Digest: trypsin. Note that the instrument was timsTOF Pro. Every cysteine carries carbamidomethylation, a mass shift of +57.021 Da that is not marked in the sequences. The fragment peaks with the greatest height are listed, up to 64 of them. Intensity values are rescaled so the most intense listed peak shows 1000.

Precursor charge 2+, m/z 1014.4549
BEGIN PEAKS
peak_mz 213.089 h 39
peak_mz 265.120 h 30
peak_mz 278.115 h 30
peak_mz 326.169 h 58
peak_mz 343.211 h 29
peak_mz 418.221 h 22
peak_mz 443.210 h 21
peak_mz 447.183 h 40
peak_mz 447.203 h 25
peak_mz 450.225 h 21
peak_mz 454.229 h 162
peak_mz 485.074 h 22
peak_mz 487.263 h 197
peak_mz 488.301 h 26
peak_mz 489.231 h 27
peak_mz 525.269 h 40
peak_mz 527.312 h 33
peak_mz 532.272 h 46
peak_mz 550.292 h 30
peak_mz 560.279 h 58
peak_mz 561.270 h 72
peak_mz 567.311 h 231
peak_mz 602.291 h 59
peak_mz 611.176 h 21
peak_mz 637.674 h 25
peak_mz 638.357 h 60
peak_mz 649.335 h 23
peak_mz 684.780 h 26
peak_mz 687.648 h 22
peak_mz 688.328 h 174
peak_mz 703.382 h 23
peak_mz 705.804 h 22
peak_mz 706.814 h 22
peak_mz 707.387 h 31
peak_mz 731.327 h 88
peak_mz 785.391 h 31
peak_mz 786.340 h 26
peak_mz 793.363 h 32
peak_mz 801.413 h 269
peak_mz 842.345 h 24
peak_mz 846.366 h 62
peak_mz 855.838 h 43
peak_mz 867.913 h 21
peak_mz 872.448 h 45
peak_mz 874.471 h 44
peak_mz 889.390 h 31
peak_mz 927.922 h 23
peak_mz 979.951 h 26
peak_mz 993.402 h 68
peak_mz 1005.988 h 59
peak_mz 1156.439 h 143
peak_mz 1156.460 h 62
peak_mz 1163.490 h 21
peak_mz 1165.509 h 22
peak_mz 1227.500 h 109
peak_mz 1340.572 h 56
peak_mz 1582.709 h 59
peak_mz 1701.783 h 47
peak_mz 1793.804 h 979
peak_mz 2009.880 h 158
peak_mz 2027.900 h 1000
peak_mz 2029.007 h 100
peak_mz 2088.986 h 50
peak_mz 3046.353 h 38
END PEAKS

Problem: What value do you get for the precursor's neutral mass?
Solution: The calculation (m/z − 1.00728) × 2 returns 2026.895 Da.

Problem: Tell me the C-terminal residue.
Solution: R (arginine).

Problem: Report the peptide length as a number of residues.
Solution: 17 residues.

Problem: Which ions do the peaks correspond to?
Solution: 213.09 (internal-PD) | 326.17 (internal-PDL) | 447.18 (b4) | 454.23 (internal-PDLQ) | 487.26 (y4) | 489.23 (internal-YPDL) | 560.28 (b5) | 567.31 (internal-PDLQI) | 602.29 (y5) | 688.33 (b6) | 731.33 (y6) | 801.41 (b7) | 846.37 (y7) | 872.45 (b8) | 993.40 (y8) | 1156.46 (y9) | 1163.49 (y10-64) | 1165.51 (b10-17) | 1227.50 (y10) | 1340.57 (y11) | 1793.80 (y15) | 2027.90 (precursor)

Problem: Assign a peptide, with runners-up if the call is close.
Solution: AYPDLQIAYM(ox)DEDPQSR, 99%